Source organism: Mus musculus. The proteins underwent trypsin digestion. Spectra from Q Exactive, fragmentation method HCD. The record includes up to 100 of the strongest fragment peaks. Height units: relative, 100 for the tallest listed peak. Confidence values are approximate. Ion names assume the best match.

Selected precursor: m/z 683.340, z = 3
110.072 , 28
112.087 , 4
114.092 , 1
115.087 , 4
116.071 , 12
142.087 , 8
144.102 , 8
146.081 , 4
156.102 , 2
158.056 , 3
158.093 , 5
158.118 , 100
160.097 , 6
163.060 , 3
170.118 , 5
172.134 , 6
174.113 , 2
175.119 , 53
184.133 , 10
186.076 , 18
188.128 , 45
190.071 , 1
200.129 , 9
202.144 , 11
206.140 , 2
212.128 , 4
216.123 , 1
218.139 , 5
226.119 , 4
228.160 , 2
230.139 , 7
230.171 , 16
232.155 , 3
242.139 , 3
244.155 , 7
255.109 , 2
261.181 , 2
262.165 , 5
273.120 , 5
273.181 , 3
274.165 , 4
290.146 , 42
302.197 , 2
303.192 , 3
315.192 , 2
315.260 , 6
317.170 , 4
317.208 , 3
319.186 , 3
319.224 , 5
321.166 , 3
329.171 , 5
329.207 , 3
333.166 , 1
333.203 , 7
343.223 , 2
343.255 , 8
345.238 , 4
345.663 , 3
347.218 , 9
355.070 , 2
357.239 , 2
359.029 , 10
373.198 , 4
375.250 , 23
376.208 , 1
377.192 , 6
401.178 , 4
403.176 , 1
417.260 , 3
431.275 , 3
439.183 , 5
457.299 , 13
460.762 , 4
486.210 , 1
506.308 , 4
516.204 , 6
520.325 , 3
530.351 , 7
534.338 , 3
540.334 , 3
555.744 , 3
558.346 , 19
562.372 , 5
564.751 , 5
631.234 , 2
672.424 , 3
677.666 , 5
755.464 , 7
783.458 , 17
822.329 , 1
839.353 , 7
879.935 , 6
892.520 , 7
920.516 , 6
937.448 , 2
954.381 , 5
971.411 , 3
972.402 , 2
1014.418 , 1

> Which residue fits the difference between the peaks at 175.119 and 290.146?
Peak-to-peak difference 115.027; matches aspartate (D), residue mass 115.027.

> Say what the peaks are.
{"175.119": "y1 +R", "290.146": "y2 +D", "345.663": "y5 2+ +RED", "403.176": "y6 2+ +D", "564.751": "y9 2+ +PPE", "343.255": "b1 +[TMT6plex]-L", "457.299": "b2 +N", "558.346": "b3 +T", "783.458": "b5 +PQ", "920.516": "b6 +H", "460.762": "b6 2+", "879.935": "b13 2+", "937.448": "b14 2+ +D", "158.093": "y1-NH3", "273.120": "y2-NH3", "516.204": "y4-H2O", "1014.418": "y8-NH3", "555.744": "y9-H2O 2+", "540.334": "b3-H2O", "315.260": "a1", "530.351": "a3", "755.464": "a5", "892.520": "a6", "677.666": "prec-NH3 3+", "401.178": "internal-EDR", "439.183": "internal-PPED", "110.072": "imm(H)", "112.087": "imm(R-NH3)", "230.171": "whole tag"}

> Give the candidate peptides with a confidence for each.
[TMT6plex]-LNTPQHPPEDREDDR (confidence 0.99)

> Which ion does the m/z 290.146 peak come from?
The signal at m/z 290.146 corresponds to y2, namely the last 2 residues (DR), charge 1+.

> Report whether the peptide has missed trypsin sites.
The missed-cleavage count is 1, with no cut after R11.

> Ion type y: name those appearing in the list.
y1, y2, y5, y6 and y9.

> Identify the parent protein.
Junctophilin-1 (Jph1, Q9ET80), residues 556 to 570.